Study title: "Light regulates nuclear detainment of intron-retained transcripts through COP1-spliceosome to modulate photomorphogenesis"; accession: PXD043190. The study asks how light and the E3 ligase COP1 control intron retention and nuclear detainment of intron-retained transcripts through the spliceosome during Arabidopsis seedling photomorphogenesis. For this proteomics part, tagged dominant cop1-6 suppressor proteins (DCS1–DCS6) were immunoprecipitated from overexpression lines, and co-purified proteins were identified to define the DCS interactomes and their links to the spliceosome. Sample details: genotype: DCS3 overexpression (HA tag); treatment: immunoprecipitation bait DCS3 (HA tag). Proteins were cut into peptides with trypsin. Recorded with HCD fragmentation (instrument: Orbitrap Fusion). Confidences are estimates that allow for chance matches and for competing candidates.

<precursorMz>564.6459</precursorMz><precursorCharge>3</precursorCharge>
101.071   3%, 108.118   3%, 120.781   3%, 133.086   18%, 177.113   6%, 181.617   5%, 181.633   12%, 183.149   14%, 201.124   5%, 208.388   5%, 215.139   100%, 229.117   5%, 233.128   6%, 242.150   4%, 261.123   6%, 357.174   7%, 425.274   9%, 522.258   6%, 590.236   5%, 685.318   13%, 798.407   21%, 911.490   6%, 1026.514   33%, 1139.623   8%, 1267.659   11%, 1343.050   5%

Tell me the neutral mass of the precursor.
The neutral mass is 1690.916 Da, from (m/z − 1.00728) × 3.

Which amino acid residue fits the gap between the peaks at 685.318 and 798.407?
A residue mass of 113.084, that of leucine or isoleucine (L/I), matches the observed gap of 113.089.

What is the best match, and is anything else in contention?
YPPPTELLDLQPLPV
Confidence: 0.99

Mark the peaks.
101.071 imm. Q
201.124 internal LD-28
215.139 y2
229.117 internal LD
233.128 a2
242.150 internal LQ
261.123 b2
357.174 internal DLQ
425.274 y4
522.258 internal PPPTE
685.318 b6
798.407 b7
911.490 b8
1026.514 b9
1267.659 b11